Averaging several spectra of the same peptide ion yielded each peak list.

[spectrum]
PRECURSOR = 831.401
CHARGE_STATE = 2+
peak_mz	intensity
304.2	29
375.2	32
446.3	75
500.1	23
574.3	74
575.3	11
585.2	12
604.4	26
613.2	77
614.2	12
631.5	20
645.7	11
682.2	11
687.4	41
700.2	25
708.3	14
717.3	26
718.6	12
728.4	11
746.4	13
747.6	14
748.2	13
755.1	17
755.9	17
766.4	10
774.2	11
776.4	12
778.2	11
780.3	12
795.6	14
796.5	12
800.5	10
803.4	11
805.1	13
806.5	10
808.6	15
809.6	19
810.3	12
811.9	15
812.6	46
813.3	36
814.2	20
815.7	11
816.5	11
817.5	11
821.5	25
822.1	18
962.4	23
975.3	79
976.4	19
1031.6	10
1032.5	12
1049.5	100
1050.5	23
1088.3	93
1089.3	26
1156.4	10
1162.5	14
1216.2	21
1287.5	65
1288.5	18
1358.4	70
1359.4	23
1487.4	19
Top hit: Q[-17.0265]MEQISQFLQAAER
Confidence in the match: very high, 99%
PTMs: cyclisation to pyroglutamate on Q1
Formula: C71H112N20O24S
Calculated monoisotopic mass: 1660.7879 Da
Intensity explained: 63%
Bond coverage: 9 of 13
From protein: Transgelin-2 (Tagln2, Q5XFX0)
Taxon: Rattus norvegicus
Peak labels: y2 304.2 | y3 375.2 | y4 446.3 | b4 500.1 | y5 574.3 | y5 iso1 575.3 | a5 585.2 | b5 613.2 | b5 iso1 614.2 | y11 2+ 645.7 | b6-H2O 682.2 | y6 687.4 | b6 700.2 | b7-H2O 810.3 | y8 962.4 | b8 975.3 | b8 iso1 976.4 | y9-NH3 1032.5 | y9 1049.5 | y9 iso1 1050.5 | b9 1088.3 | b9 iso1 1089.3 | y10 1162.5 | b11 1287.5 | b11 iso1 1288.5 | b12 1358.4 | b12 iso1 1359.4

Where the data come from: The sample is from Rattus norvegicus. Fragmentation | CID. The fragment scans are low resolution (about ±0.5 m/z).